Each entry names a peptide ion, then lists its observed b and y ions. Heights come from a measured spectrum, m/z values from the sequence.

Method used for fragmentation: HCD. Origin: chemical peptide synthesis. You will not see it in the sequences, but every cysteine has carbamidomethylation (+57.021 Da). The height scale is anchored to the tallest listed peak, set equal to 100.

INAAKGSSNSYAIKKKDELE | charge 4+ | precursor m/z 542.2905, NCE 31
148.060	11	y(1)
228.134	13	b(2)
261.145	4	y(2)
299.171	3	b(3)
390.187	1	y(3)
445.253	2	y(7)(2+)
501.795	2	y(8)(2+)
508.935	1	y(13)(3+)
537.314	5	y(9)(2+)
599.651	11	y(16)(3+)
618.845	4	y(10)(2+)
623.330	13	y(17)(3+)
633.309	3	y(5)
636.006	11	b(18)(3+)
647.009	55	y(18)(3+)
662.361	7	y(11)(2+)
685.023	100	y(19)(3+)
719.383	3	y(12)(2+)
761.404	9	y(6)
762.899	3	y(13)(2+)
806.415	3	y(14)(2+)
834.926	26	y(15)(2+)
889.499	4	y(7)
898.973	7	y(16)(2+)
934.492	4	y(17)(2+)
1002.583	2	y(8)
1073.620	2	y(9)
1164.564	1	b(12)

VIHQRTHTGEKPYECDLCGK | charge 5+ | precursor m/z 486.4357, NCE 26
147.113	6	y(1)
182.586	3	y(3)(2+)
204.134	15	y(2)
213.160	3	b(2)
239.128	4	y(4)(2+)
325.182	2	b(8)(3+)
350.219	3	b(3)
364.165	80	y(3)
376.657	4	y(6)(2+)
436.746	6	b(7)(2+)
477.249	27	y(4)
559.622	19	b(14)(3+)
580.302	5	b(10)(2+)
592.276	15	y(5)
612.965	19	b(15)(3+)
651.307	100	b(16)(3+)
689.002	7	b(17)(3+)
693.651	4	y(17)(3+)
728.316	4	y(12)(2+)
752.307	7	y(6)

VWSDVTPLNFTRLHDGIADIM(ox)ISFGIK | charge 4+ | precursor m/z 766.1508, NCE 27
147.113	15	y(1)
260.197	4	y(2)
286.155	65	b(2)
317.218	3	y(3)
373.187	4	b(3)
462.765	5	y(8)(2+)
464.287	15	y(4)
488.214	6	b(4)
551.319	11	y(5)
555.797	6	y(10)(2+)
556.295	3	b(14)(3+)
664.403	13	y(6)
792.091	38	y(21)(3+)
811.438	15	y(7)
823.435	4	y(15)(2+)
825.774	22	y(22)(3+)
833.939	13	b(14)(2+)
837.762	3	b(22)(3+)
858.796	11	y(23)(3+)
891.452	4	b(15)(2+)
897.139	12	y(24)(3+)
898.467	6	b(8)
901.485	6	y(16)(2+)
924.522	8	y(8)
926.149	100	y(25)(3+)
952.009	3	y(17)(2+)
988.176	12	y(26)(3+)
1025.543	8	y(18)(2+)
1039.549	9	y(9)
1082.565	7	y(19)(2+)
1110.586	17	y(10)
1139.107	3	y(20)(2+)
1187.633	36	y(21)(2+)
1238.157	6	y(22)(2+)
1280.692	6	y(12)
1395.719	4	y(13)

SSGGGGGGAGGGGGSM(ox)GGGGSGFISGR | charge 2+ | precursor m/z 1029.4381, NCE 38
175.071	3	b(2)
175.119	34	y(1)
232.093	2	b(3)
232.140	46	y(2)
289.114	2	b(4)
319.172	100	y(3)
346.136	3	b(5)
403.157	2	b(6)
432.257	41	y(4)
460.179	3	b(7)
517.200	5	b(8)
579.325	13	y(5)
588.237	3	b(9)
636.346	38	y(6)
723.378	18	y(7)
759.302	2	b(12)
780.400	22	y(8)
837.421	27	y(9)
894.443	27	y(10)
951.464	66	y(11)
1098.500	7	y(12)
1185.532	3	y(13)
1242.553	3	y(14)
1299.575	3	y(15)
1356.596	3	y(16)
1413.618	3	y(17)
1470.639	6	y(18)

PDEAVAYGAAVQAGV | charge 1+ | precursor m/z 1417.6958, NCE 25
342.130	8	b(3)
374.203	10	y(4)
413.167	13	b(4)
512.235	27	b(5)
583.272	35	b(6)
672.367	21	y(8)
746.336	37	b(7)
803.357	17	b(8)
835.431	26	y(9)
874.394	51	b(9)
906.468	19	y(10)
945.431	89	b(10)
1044.500	100	b(11)
1172.558	48	b(12)
1243.595	61	b(13)
1300.617	13	b(14)

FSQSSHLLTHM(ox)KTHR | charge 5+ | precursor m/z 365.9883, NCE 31
175.119	85	y(1)
207.116	27	y(3)(2+)
312.178	30	y(2)
344.682	21	y(5)(2+)
413.226	100	y(3)
430.568	19	y(10)(3+)
463.735	18	y(7)(2+)
488.589	18	y(12)(3+)
520.277	28	y(8)(2+)
541.320	82	y(4)
576.819	17	y(9)(2+)
688.356	21	y(5)
732.380	19	y(12)(2+)

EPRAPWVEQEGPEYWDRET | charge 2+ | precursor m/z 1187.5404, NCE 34
227.103	2	b(2)
383.204	3	b(3)
405.209	19	y(3)
454.241	3	b(4)
520.236	1	y(4)
706.315	2	y(5)
836.441	4	b(7)
869.379	5	y(6)
965.484	3	b(8)
1063.490	6	b(17)(2+)
1074.493	6	y(17)(2+)
1093.542	4	b(9)
1095.474	2	y(8)
1123.019	100	y(18)(2+)
1128.011	5	b(18)(2+)
1152.496	13	y(9)
1222.585	5	b(10)
1376.659	2	b(12)
1409.597	4	y(11)
1505.702	2	b(13)
1538.639	2	y(12)
1637.708	2	y(13)
1920.840	4	y(15)
1969.871	3	b(16)

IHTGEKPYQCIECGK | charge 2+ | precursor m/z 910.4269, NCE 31
147.113	5	y(1)
204.134	20	y(2)
251.150	100	b(2)
352.198	31	b(3)
364.165	69	y(3)
409.219	5	b(4)
493.208	29	y(4)
538.262	26	b(5)
606.292	8	y(5)
607.785	5	b(10)(2+)
641.800	6	y(10)(2+)
666.357	26	b(6)
728.848	5	b(12)(2+)
766.322	15	y(6)
785.355	40	y(13)(2+)
837.374	4	b(14)(2+)
853.885	37	y(14)(2+)
894.381	9	y(7)
926.473	5	b(8)
1054.532	6	b(9)
1057.444	4	y(8)
1154.497	78	y(9)
1214.562	5	b(10)
1282.592	16	y(10)
1327.646	10	b(11)
1456.689	9	b(12)
1468.656	21	y(12)
1569.704	31	y(13)

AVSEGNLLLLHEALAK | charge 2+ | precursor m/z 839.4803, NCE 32
147.113	57	y(1)
171.113	71	b(2)
218.150	52	y(2)
258.145	49	b(3)
331.234	26	y(3)
402.271	16	y(4)
531.314	31	y(5)
646.390	18	y(12)(2+)
668.373	90	y(6)
671.336	23	b(7)
754.428	79	y(14)(2+)
781.457	70	y(7)
894.541	100	y(8)
1007.625	93	y(9)
1291.773	37	y(12)
1460.811	19	b(14)
1507.848	29	y(14)

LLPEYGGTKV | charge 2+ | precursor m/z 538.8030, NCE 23
118.086	1	y(1)
227.175	15	b(2)
246.181	1	y(2)
324.228	1	b(3)
404.250	1	y(4)
425.719	100	y(8)(2+)
453.271	1	b(4)
461.272	1	y(5)
480.263	1	b(9)(2+)
482.261	2	y(9)(2+)
616.334	1	b(5)
624.335	3	y(6)
753.378	1	y(7)
831.425	1	b(8)
850.430	39	y(8)
959.520	1	b(9)
963.515	1	y(9)

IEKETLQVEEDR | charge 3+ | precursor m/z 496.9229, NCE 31
175.119	25	y(1)
243.134	16	b(2)
274.619	1	y(4)(2+)
290.146	24	y(2)
301.163	1	b(5)(2+)
324.153	5	y(5)(2+)
357.705	4	b(6)(2+)
371.229	4	b(3)
388.183	1	y(6)(2+)
419.188	34	y(3)
421.735	7	b(7)(2+)
500.271	5	b(4)
548.231	94	y(4)
601.319	19	b(5)
623.817	26	y(10)(2+)
647.299	100	y(5)
688.339	18	y(11)(2+)
714.403	14	b(6)
775.358	30	y(6)
842.462	11	b(7)
888.442	5	y(7)
941.530	1	b(8)
989.490	11	y(8)
1118.532	9	y(9)

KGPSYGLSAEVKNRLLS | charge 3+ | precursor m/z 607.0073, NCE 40
106.050	8	y(1)
186.124	9	b(2)
219.134	6	y(2)
283.176	3	b(3)
352.192	7	b(7)(2+)
365.732	10	y(6)(2+)
370.208	4	b(4)
395.708	5	b(8)(2+)
415.266	10	y(7)(2+)
488.319	15	y(4)
533.272	9	b(5)
558.822	10	y(10)(2+)
590.293	32	b(6)
602.362	85	y(5)
615.364	4	y(11)(2+)
643.875	10	y(12)(2+)
703.377	23	b(7)
725.407	7	y(13)(2+)
730.457	100	y(6)
744.402	5	b(14)(2+)
768.923	5	y(14)(2+)
790.409	22	b(8)
817.449	5	y(15)(2+)
829.525	65	y(7)
845.960	4	y(16)(2+)
861.446	21	b(9)
958.568	39	y(8)
990.489	20	b(10)
1029.605	31	y(9)
1089.557	3	b(11)
1116.637	43	y(10)
1229.721	8	y(11)
1286.743	20	y(12)
1536.838	3	y(14)

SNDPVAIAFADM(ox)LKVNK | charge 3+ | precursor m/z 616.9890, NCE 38
147.113	39	y(1)
202.082	100	b(2)
261.156	55	y(2)
317.109	45	b(3)
360.224	26	y(3)
414.162	3	b(4)
432.236	5	y(7)(2+)
467.755	6	y(8)(2+)
488.319	30	y(4)
541.289	13	y(9)(2+)
576.808	4	y(10)(2+)
601.403	6	y(5)
748.439	13	y(6)
863.466	14	y(7)
934.503	26	y(8)
1081.571	21	y(9)
1152.608	30	y(10)
1336.729	5	y(12)